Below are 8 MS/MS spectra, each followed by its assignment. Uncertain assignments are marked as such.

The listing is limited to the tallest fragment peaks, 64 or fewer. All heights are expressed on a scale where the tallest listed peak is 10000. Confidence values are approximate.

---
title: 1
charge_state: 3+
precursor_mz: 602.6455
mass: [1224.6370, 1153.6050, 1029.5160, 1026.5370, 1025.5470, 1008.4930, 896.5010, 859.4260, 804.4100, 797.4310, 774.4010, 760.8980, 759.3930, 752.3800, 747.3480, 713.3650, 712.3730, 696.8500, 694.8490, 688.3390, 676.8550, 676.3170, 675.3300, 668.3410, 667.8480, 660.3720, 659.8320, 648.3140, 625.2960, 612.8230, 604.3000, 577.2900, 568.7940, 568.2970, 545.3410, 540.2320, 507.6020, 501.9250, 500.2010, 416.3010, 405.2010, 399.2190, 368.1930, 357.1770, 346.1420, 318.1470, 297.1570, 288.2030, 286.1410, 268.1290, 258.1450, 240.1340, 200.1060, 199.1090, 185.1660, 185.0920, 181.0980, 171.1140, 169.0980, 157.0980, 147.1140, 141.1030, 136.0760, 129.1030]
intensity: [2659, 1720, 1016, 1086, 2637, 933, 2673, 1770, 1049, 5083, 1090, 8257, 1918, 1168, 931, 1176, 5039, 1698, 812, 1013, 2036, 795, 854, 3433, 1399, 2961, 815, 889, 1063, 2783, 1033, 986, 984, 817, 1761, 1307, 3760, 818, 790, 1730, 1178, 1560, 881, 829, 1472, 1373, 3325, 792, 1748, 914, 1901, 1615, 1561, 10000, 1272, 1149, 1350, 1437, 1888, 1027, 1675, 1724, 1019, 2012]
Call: [Formyl]-VASPAQAQEVHDELRK
Confidence: 0.80
Other contenders: none found
What each peak is:
mz,ion
147.11,y1+
416.30,y3+
545.34,y4+
660.37,y5+
797.43,y6+
399.22,y6++
896.50,y7+
1025.55,y8+
1153.61,y9+
1224.64,y10+
612.82,y10++
676.86,y11++
712.37,y12++
760.90,y13++
507.60,y13+++
804.41,y14++
199.11,b2+
286.14,b3+
129.10,y1-H2O+
568.30,y9-H2O++
568.79,y9-NH3++
667.85,y11-H2O++
668.34,y11-NH3++
752.38,y13-NH3++
181.10,b2-H2O+
268.13,b3-H2O+
171.11,a2+
258.15,a3+
141.10,internal PA-CO
157.10,internal SP-CO
169.10,internal PA
185.09,internal SP
200.11,internal AQ
297.16,internal PAQ
357.18,internal QEV
368.19,internal PAQA
625.30,internal PAQAQE

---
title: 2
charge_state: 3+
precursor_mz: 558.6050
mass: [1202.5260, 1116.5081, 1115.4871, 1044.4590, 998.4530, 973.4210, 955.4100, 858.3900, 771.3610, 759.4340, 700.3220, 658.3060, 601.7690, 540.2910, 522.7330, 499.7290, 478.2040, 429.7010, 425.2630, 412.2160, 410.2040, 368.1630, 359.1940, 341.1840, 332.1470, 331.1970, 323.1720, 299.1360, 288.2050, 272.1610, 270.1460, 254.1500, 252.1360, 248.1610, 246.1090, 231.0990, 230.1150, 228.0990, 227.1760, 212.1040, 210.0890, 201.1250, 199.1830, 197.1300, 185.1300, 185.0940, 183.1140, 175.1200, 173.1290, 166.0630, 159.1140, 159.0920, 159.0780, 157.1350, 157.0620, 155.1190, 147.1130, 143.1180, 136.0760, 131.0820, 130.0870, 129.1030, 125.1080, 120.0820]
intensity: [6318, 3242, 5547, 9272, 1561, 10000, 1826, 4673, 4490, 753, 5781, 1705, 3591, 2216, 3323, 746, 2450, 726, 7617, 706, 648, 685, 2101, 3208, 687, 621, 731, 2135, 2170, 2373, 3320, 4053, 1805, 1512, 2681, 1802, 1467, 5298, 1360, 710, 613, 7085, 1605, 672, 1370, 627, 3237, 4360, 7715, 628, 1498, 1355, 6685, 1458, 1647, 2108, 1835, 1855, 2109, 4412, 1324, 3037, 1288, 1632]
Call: LSSALSAAS[Formyl]SAC[Carbamidomethyl]DHIR
Confidence: 0.90
Other contenders: none found
Calculated monoisotopic mass: 1672.7839 Da; Bond coverage: 13 of 15
What each peak is:
mz,ion
175.12,y1+
288.21,y2+
425.26,y3+
540.29,y4+
700.32,y5+
771.36,y6+
858.39,y7+
429.70,y7++
973.42,y8+
1044.46,y9+
522.73,y9++
1115.49,y10+
1202.53,y11+
601.77,y11++
658.31,y12++
201.13,b2+
359.19,b4+
955.41,y8-H2O+
478.20,y8-H2O++
183.11,b2-H2O+
270.15,b3-H2O+
341.18,b4-H2O+
1116.51,b12-H2O+
173.13,a2+
331.20,a4+
131.08,internal SA-CO
157.14,internal AL-CO
159.08,internal SA
185.13,internal AL
212.10,internal SAA-H2O
228.10,internal SSA-H2O
230.12,internal SAA
246.11,internal SSA
254.15,internal SAL-H2O
272.16,internal SAL

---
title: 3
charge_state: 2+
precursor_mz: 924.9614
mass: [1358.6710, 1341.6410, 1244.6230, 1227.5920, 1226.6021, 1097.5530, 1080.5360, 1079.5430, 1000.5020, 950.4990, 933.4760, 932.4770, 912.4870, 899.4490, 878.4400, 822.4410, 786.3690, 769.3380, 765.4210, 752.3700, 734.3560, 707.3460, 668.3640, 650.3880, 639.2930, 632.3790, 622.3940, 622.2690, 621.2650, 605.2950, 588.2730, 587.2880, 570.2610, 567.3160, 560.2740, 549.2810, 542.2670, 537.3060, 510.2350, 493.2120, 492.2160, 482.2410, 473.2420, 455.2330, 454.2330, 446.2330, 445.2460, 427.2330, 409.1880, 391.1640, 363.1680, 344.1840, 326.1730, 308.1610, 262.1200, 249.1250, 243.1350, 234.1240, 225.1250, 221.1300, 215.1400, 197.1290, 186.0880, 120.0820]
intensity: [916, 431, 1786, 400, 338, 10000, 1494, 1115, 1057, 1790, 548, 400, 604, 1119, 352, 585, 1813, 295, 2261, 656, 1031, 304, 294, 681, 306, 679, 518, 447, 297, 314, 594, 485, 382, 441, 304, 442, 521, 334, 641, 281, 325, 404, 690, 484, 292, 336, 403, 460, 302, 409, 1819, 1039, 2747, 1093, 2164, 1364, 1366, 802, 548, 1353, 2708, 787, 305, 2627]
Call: EITFNFPTID[Dehydrated]KLDGQE
Confidence: 0.30
Other contenders: EITFNFPTIDKLD[Dehydrated]GQE 0.30; EITFNFPTIDKLDGQE[Dehydrated] 0.25
The peaks do not settle the modification site.
Species: Arabidopsis thaliana
What each peak is (first sequence):
mz,ion
786.37,y7+
899.45,y8+
1000.50,y9+
1097.55,y10+
549.28,y10++
1244.62,y11+
1358.67,y12+
243.14,b2+
344.18,b3+
605.30,b5+
752.37,b6+
769.34,y7-NH3+
1079.54,y10-H2O+
1080.54,y10-NH3+
1226.60,y11-H2O+
1227.59,y11-NH3+
1341.64,y12-NH3+
225.13,b2-H2O+
326.17,b3-H2O+
473.24,b4-H2O+
587.29,b5-H2O+
588.27,b5-NH3+
734.36,b6-H2O+
215.14,a2+
186.09,internal GQ
221.13,internal TF-CO
234.12,internal FN-CO
249.13,internal TF
262.12,internal FN
363.17,internal TFN
409.19,internal FNF
454.23,internal D[Dehydrated]KLD
510.24,internal TFNF
537.31,internal PTID[Dehydrated]K
650.39,internal PTID[Dehydrated]KL
120.08,immonium F

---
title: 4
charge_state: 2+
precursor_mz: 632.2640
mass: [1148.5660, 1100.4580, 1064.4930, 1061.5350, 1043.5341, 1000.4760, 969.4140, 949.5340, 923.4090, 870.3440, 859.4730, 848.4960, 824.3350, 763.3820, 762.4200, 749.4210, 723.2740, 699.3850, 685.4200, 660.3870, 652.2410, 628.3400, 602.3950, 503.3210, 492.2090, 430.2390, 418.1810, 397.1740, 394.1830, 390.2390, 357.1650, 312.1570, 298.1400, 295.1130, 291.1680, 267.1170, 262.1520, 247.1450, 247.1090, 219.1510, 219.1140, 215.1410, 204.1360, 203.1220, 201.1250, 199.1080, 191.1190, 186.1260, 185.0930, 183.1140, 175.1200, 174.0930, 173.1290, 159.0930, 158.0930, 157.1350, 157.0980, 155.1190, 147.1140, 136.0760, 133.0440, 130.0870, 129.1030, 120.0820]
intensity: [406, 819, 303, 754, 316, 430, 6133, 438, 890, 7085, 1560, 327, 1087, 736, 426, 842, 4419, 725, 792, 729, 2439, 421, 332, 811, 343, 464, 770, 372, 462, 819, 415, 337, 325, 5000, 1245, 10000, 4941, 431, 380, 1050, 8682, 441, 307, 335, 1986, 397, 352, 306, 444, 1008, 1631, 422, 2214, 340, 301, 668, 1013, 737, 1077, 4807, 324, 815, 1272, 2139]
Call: YMVFAC[Carbamidomethyl]S[Formyl]DSR
Confidence: 0.85
Other contenders: none found
Calculated monoisotopic mass: 1262.5060 Da; Bond coverage: 8 of 9
What each peak is:
mz,ion
175.12,y1+
262.15,y2+
492.21,y4+
652.24,y5+
723.27,y6+
870.34,y7+
969.41,y8+
1100.46,y9+
295.11,b2+
394.18,b3+
158.09,y1-NH3+
267.12,a2+
191.12,internal FA-CO
219.11,internal FA
219.15,internal VF-CO
247.15,internal VF
120.08,immonium F
133.04,immonium C(cam)
136.08,immonium Y

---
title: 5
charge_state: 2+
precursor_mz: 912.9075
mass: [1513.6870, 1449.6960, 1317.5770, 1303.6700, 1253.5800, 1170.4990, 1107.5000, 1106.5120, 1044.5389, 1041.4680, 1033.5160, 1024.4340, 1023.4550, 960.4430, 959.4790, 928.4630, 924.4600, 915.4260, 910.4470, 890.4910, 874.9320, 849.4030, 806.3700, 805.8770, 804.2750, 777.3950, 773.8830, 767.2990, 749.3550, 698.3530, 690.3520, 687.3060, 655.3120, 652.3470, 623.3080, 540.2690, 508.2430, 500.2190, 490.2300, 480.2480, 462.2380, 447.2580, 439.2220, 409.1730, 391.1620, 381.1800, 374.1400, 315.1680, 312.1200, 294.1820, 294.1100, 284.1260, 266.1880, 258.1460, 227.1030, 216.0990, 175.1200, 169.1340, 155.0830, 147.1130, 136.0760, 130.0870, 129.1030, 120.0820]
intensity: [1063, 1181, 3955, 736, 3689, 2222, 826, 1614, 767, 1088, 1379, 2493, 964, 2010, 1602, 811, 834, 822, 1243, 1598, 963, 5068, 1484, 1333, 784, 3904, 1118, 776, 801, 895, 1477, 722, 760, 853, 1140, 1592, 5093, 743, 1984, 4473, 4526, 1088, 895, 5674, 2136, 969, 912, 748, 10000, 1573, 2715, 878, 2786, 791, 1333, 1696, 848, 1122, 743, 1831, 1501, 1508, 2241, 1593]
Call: [Formyl]-EGPPVFEQPEM[Oxidation]TYEK
Confidence: 0.90
Other contenders: none found
Calculated monoisotopic mass: 1823.7924 Da; Bond coverage: 10 of 14
What each peak is:
mz,ion
147.11,y1+
439.22,y3+
540.27,y4+
687.31,y5+
1041.47,y8+
1170.50,y9+
1317.58,y10+
1513.69,y12+
805.88,y13++
312.12,b3+
409.17,b4+
508.24,b5+
655.31,b6+
129.10,y1-H2O+
130.09,y1-NH3+
258.15,y2-H2O+
623.31,y5-CH4SO+
849.40,y7-CH4SO+
1023.46,y8-H2O+
1024.43,y8-NH3+
1106.51,y9-CH4SO+
1253.58,y10-CH4SO+
1449.70,y12-CH4SO+
773.88,y13-CH4SO++
294.11,b3-H2O+
391.16,b4-H2O+
490.23,b5-H2O+
284.13,a3+
381.18,a4+
480.25,a5+
155.08,internal GP
227.10,internal PE
294.18,internal PPV
374.14,internal PEM[Oxidation]
698.35,internal PPVFEQ
767.30,internal PEM[Oxidation]TYE
120.08,immonium F
136.08,immonium Y

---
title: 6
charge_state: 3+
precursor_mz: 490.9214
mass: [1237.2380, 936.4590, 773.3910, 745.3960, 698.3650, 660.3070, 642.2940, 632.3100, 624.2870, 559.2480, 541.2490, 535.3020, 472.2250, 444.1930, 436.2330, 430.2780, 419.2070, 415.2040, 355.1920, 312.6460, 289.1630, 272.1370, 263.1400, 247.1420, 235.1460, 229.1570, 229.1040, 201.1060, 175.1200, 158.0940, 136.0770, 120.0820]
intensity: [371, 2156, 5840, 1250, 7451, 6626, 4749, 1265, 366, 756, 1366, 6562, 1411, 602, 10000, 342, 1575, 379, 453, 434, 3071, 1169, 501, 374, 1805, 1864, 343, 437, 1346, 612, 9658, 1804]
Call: M[Oxidation]VS[Dehydrated]VGSTLYVFGGR
Confidence: 0.55
Other contenders: M[Oxidation]VSVGS[Dehydrated]TLYVFGGR 0.20
The peaks do not settle the modification site.
What each peak is (first sequence):
mz,ion
175.12,y1+
289.16,y3+
436.23,y4+
535.30,y5+
698.37,y6+
415.20,b4+
472.23,b5+
660.31,b7+
773.39,b8+
936.46,b9+
158.09,y1-NH3+
272.14,y3-NH3+
419.21,y4-NH3+
229.10,b2-H2O+
541.25,b6-H2O+
642.29,b7-H2O+
632.31,a7+
745.40,a8+
235.15,internal YV-CO
263.14,internal YV
120.08,immonium F
136.08,immonium Y

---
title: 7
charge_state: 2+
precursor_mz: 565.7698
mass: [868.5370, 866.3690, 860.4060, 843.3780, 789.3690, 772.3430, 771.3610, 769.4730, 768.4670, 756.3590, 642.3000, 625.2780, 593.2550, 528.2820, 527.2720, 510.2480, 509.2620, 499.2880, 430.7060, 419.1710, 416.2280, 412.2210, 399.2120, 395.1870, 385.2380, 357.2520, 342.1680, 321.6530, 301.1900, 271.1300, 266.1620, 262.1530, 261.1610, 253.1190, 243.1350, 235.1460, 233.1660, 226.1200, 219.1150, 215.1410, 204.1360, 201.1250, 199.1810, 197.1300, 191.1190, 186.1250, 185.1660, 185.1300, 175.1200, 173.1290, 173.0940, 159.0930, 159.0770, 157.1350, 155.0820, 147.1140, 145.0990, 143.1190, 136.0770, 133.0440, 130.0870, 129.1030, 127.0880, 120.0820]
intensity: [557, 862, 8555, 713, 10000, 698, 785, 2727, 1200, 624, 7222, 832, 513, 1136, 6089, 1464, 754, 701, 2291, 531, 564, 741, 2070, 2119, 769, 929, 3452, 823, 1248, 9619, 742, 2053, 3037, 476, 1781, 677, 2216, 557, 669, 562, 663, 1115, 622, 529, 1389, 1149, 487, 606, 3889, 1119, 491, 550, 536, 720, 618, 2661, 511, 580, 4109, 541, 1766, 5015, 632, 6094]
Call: [Formyl]-EIAFDQHSR
Confidence: 0.90
Other contenders: none found
Calculated monoisotopic mass: 1129.5152 Da; Bond coverage: 7 of 8
What each peak is:
mz,ion
175.12,y1+
262.15,y2+
399.21,y3+
527.27,y4+
642.30,y5+
321.65,y5++
789.37,y6+
395.19,y6++
860.41,y7+
430.71,y7++
271.13,b2+
342.17,b3+
509.26,y4-H2O+
510.25,y4-NH3+
625.28,y5-NH3+
771.36,y6-H2O+
772.34,y6-NH3+
843.38,y7-NH3+
253.12,b2-H2O+
243.14,a2+
157.14,internal IA-CO
185.13,internal IA
191.12,internal AF-CO
219.12,internal AF
120.08,immonium F

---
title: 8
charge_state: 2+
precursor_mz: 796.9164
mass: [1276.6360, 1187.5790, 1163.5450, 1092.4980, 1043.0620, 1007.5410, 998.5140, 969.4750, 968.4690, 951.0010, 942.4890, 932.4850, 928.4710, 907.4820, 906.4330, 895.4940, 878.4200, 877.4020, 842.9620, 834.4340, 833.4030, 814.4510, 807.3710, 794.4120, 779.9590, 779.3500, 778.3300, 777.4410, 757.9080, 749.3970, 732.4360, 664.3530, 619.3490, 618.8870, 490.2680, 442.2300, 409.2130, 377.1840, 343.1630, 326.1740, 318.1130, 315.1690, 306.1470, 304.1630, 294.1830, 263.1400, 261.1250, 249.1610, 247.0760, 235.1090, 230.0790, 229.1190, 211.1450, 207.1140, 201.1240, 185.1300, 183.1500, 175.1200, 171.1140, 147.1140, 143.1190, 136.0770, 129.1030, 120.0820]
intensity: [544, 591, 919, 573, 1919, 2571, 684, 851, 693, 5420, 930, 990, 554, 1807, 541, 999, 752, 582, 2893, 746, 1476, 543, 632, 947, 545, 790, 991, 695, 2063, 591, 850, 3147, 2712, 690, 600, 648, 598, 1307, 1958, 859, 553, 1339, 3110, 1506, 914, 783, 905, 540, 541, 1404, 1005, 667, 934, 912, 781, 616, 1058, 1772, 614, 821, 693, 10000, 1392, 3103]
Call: [Formyl]-SNLVGM[Oxidation]GIIPLC[Carbamidomethyl]FK
Confidence: 0.55
Other contenders: S[Formyl]NLVGM[Oxidation]GIIPLC[Carbamidomethyl]FK 0.20
The peaks do not settle the modification site.
What each peak is (first sequence):
mz,ion
147.11,y1+
294.18,y2+
664.35,y5+
777.44,y6+
230.08,b2+
343.16,b3+
442.23,b4+
129.10,y1-H2O+
315.17,a3+
120.08,immonium F

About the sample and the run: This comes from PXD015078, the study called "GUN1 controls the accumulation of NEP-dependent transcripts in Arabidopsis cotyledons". The sample is from Arabidopsis thaliana. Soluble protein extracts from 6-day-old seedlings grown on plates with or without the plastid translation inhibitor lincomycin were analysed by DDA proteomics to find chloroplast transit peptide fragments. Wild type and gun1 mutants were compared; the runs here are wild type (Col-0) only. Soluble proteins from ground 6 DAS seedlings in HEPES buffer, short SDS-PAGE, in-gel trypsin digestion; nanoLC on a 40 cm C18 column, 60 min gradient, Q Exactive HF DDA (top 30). The sample was digested using trypsin.